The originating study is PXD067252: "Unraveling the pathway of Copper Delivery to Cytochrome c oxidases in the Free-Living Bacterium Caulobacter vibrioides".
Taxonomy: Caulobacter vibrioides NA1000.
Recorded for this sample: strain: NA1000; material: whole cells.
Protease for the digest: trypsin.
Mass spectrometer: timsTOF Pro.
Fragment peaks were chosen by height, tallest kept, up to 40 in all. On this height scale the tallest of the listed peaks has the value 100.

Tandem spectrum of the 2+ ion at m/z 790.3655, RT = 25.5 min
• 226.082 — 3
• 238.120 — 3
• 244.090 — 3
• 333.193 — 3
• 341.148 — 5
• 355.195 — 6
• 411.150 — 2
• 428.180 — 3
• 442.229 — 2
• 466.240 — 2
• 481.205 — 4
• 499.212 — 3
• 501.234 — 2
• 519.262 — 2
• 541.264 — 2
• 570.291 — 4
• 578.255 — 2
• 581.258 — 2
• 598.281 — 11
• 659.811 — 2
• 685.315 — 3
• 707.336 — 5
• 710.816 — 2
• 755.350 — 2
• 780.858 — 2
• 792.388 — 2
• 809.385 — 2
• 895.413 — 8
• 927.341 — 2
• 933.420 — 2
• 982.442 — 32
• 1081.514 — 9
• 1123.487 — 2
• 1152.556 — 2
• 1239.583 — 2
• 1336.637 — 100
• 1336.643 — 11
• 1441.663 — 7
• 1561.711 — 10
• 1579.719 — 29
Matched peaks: y2 333.193 | y4 519.262 | y6 707.336 | y8 895.413 | y9 982.442 | y10 1081.514 | y10²⁺ 541.264 | y11 1152.556 | y12 1239.583 | y13 1336.637 | b2 244.090 | b3 341.148 | b4 428.180 | b5 499.212 | b6 598.281 | b7 685.315 | y13-H2O²⁺ 659.811 | b2-H2O 226.082 | b4-NH3 411.150 | b5-H2O 481.205 | b6-NH3 581.258 | a6 570.291 | p 1579.719 | int. PSAV 355.195 | int. PSAVS 442.229
Sequences that fit: {"NEPSAVSSTTSDAWK": 0.99}
Modified residues: none | Formula: C66H102N18O27 | Theoretical neutral mass: 1578.7162 Da | Error: +0.2 ppm | Matched intensity: 83% | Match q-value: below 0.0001 | Species: Caulobacter vibrioides | Observed mass: 1578.716 Da